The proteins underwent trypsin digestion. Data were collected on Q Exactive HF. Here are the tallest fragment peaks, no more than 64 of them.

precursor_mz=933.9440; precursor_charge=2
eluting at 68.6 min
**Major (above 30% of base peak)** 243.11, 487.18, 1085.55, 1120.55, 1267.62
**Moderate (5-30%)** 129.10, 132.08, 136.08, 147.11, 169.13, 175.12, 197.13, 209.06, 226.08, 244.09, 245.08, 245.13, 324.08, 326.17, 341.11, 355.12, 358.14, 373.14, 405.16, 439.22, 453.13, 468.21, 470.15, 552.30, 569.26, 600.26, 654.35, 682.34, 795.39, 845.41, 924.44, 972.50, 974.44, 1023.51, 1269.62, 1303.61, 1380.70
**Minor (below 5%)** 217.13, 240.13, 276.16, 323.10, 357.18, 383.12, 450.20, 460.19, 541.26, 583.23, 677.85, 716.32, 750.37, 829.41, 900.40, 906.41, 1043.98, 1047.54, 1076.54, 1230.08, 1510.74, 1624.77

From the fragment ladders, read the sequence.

A precursor at m/z 933.9440 with charge 2+ means a neutral mass of 1865.873 Da.

y ladder as read from the C-terminus, with water plus a proton (19.018) as the base:
y1 147.11: +128.09 = K
y2 276.16: +129.05 = E
y3 439.22: +163.06 = Y
y4 552.30: +113.08 = L/I
y 795.39: +243.09 = a mass that would fit D + Q, or E + N, or G + W
y 924.44: +129.05 = E
y 1023.51: +99.07 = V
y 1120.55: +97.04 = P
y 1267.62: +147.07 = F
y 1380.70: +113.08 = L/I
y 1624.77: +244.07 = a mass that would fit D + E, or M(+15.99) + P
Mass difference, last y ion to MH+: 242.11 = a mass that would fit E + L/I, or N + Q

b series | from N-terminus | start H+ (1.007):
b2 243.11: +242.10 = a mass that would fit N + Q
b3 358.14: +115.03 = D
b4 487.18: +129.04 = E
b5 600.26: +113.08 = L/I

Partial sequence: (242.10 Da)DELFPVE(243.09 Da)LYEK. I and L are not distinguished.

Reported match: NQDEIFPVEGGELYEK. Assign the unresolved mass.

- NQ: calculated 242.102, observed 242.10
- GGE: calculated 243.086, observed 243.09
Calculated mass 1865.868 Da; observed 1865.873 Da.

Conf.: near certain, 99%
Interpreted peaks:
y1+ 147.11
y2+ 276.16
y3+ 439.22
y4+ 552.30
y7+ 795.39
y8+ 924.44
y9+ 1023.51
y10+ 1120.55
y11+ 1267.62
y12+ 1380.70
y14+ 1624.77
b2+ 243.11
b3+ 358.14
b4+ 487.18
b5+ 600.26
y1-H2O+ 129.10
y8-H2O+ 906.41
y12-NH3++ 682.34
b2-NH3+ 226.08
b3-NH3+ 341.11
b4-NH3+ 470.15
b5-NH3+ 583.23
int. PV-CO 169.13
int. PV 197.13
int. FP-CO 217.13
int. QD 244.09
int. DE 245.08
int. FP 245.13
int. PVE 326.17
int. QDE-H2O 355.12
int. GGEL 357.18
int. QDE 373.14
int. PVEGGE 569.26
imm. Y 136.08